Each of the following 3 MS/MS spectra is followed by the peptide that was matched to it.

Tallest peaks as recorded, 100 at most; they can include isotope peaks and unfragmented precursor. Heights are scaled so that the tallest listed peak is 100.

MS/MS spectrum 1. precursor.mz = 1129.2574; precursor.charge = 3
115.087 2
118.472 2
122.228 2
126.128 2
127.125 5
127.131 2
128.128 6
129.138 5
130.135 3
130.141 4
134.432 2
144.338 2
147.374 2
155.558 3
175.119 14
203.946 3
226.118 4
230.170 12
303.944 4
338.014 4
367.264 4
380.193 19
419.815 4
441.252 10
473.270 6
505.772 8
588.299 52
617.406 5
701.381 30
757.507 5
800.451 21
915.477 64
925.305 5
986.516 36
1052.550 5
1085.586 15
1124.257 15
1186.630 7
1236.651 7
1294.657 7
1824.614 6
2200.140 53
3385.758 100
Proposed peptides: {"(tmt)-GWDLVDAVTPGPQPTLEQLEEGGPRPLER": "90%"}
PTMs: a TMT 6/10/11-plex tag on the N-terminus; Chemical formula: C147[13C]4H238N39[15N]O48; Bonds covered: 11 of 28; Protein match: Inverted formin-2 (INF2, Q27J81); Organism: Homo sapiens; Neutral mass: 3384.750 Da
Peak annotations: reporter ion 126.128, reporter ion 127.125, reporter ion 127.131, reporter ion 128.128, reporter ion 129.138, reporter ion 130.135, reporter ion 130.141, y1 175.119, PQ internal 226.118, intact tag 230.170, PGPQ internal 380.193, y8++ 441.252, b2 473.270, y9++ 505.772, b3 588.299, b4 701.381, b5 800.451, b6 915.477, b7 986.516, b8 1085.586, b9 1186.630, y20 2200.140, prec 3385.758

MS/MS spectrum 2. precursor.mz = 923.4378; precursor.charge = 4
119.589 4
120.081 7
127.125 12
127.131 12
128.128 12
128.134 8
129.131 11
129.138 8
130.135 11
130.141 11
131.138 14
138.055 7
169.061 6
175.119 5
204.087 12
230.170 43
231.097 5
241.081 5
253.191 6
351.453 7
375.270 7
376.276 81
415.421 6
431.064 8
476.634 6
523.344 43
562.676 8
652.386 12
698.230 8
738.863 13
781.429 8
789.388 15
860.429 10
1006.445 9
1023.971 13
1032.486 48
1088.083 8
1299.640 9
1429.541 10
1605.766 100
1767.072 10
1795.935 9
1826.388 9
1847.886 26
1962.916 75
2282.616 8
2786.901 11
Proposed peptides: {"(tmt)-DSGK(tmt)DQEEEEIEDTLMDTEEQEEFK(tmt)": "90%"}
PTMs: a TMT 6/10/11-plex tag on the N-terminus, a TMT 6/10/11-plex tag on K4 and a TMT 6/10/11-plex tag on K25; Chemical formula: C146[13C]12H247N32[15N]3O63S; Bonds covered: 9 of 24; Protein match: Midasin (MDN1, Q9NU22); Organism: Homo sapiens; Neutral mass: 3689.722 Da
Peak annotations: Imm-F 120.081, reporter ion 127.125, reporter ion 127.131, reporter ion 128.128, reporter ion 128.134, reporter ion 129.131, reporter ion 129.138, reporter ion 130.135, reporter ion 130.141, reporter ion 131.138, intact tag 230.170, TE internal 231.097, y1 376.276, y2 523.344, y3 652.386, b9++ 738.863, y4 781.429, b14-NH3++ 1023.971, b14++ 1032.486, b10 1605.766, b12 1847.886, b13 1962.916

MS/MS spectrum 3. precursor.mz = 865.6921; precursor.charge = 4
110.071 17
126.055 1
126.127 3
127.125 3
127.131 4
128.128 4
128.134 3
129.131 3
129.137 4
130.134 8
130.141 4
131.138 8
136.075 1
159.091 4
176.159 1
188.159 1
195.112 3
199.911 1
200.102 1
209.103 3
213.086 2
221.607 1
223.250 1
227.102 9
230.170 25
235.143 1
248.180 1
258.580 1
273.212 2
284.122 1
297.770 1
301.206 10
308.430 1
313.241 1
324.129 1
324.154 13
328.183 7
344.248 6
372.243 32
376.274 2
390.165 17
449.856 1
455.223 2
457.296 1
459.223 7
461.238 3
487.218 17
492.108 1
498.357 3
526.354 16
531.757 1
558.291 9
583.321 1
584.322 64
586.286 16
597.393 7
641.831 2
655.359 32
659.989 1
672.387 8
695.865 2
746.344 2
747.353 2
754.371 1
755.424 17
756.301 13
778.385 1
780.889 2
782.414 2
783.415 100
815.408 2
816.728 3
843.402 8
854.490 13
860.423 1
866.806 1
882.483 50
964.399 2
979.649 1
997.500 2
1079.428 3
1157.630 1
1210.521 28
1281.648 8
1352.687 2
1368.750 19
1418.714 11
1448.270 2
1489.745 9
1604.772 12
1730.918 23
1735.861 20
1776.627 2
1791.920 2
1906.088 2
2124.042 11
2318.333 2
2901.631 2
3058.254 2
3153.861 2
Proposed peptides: {"(tmt)-AAPDAQVPPEYVWAPAK(tmt)PPEETSDHADL": "90%"}
PTMs: a TMT 6/10/11-plex tag on the N-terminus and a TMT 6/10/11-plex tag on K17; Chemical formula: C151[13C]8H237N35[15N]2O49; Bonds covered: 9 of 27; Protein match: Selenoprotein M (SELENOM, Q8WWX9); Organism: Homo sapiens; Neutral mass: 3458.739 Da
Peak annotations: Imm-H 110.071, reporter ion 126.127, reporter ion 127.125, reporter ion 127.131, reporter ion 128.128, reporter ion 128.134, reporter ion 129.131, reporter ion 129.137, reporter ion 130.134, reporter ion 130.141, reporter ion 131.138, Imm-Y 136.075, Imm-W 159.091, PP internal 195.112, AQ internal 200.102, HA internal 209.103, PD internal 213.086, PE internal 227.102, intact tag 230.170, a1 273.212, APD internal 284.122, b1 301.206, DHA internal 324.129, PPE internal 324.154, a2 344.248, b2 372.243, PEY internal 390.165, y4 455.223, PPEY internal 487.218, PAK(tmt) internal 526.354, b4 584.322, PPEYV internal 586.286, APAK(tmt) internal 597.393, b5 655.359, PEYVWA internal 746.344, a6 755.424, b6 783.415, a7 854.490, b7 882.483, y11 1210.521, y14 1735.861

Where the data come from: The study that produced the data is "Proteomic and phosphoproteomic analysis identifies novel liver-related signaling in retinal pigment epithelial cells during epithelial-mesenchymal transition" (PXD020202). Taxon: Homo sapiens. The proteins underwent trypsin digestion. For these measurements the instrument was Q Exactive. Note that fragments of known charge are reported as if singly charged.